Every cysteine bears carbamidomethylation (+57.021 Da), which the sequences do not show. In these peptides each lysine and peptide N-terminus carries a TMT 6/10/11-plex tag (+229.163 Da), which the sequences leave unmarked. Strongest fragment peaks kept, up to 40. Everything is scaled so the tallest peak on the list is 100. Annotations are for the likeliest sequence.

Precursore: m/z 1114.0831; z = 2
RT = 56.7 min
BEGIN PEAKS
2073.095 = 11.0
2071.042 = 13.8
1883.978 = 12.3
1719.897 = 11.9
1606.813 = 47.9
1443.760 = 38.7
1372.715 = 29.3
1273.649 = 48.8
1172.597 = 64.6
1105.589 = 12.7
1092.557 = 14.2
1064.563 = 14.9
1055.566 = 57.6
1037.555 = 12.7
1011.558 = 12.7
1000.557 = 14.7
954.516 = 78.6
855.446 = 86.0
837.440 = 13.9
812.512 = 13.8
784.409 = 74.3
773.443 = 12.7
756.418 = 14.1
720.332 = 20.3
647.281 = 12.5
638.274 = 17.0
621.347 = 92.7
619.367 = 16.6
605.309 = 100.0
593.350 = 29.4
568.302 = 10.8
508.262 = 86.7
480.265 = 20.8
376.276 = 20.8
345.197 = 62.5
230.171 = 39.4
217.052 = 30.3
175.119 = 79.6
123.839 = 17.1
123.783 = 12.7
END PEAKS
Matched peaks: [(175.119, "y1"), (605.309, "y5"), (720.332, "y6"), (1172.597, "y10"), (1273.649, "y11"), (1372.715, "y12"), (1443.760, "y13"), (1606.813, "y14"), (1719.897, "y15"), (345.197, "b1"), (508.262, "b2"), (621.347, "b3"), (784.409, "b4"), (855.446, "b5"), (954.516, "b6"), (1055.566, "b7"), (837.440, "b5-H2O"), (1037.555, "b7-H2O"), (480.265, "a2"), (593.350, "a3"), (756.418, "a4"), (568.302, "internal PLLED"), (230.171, "intact tag")]
Best hit: DYIYAVTPLLEDALMDR
Estimated confidence: near certain
Modified residues: only the fixed ones; Monoisotopic mass: 2226.1445 Da; Error: +3.2 ppm; Explained intensity: 81%; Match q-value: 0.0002; Taxon: Rattus norvegicus; Observed mass: 2226.152 Da

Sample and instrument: Species: Rattus norvegicus. Sample conditions: material: adenohypophysis; multiplexed conditions: negative control and GnRH (gonadorelin) treated. Proteolysis was carried out with trypsin. Peptides were fragmented with HCD and the spectra were recorded on Q Exactive HF.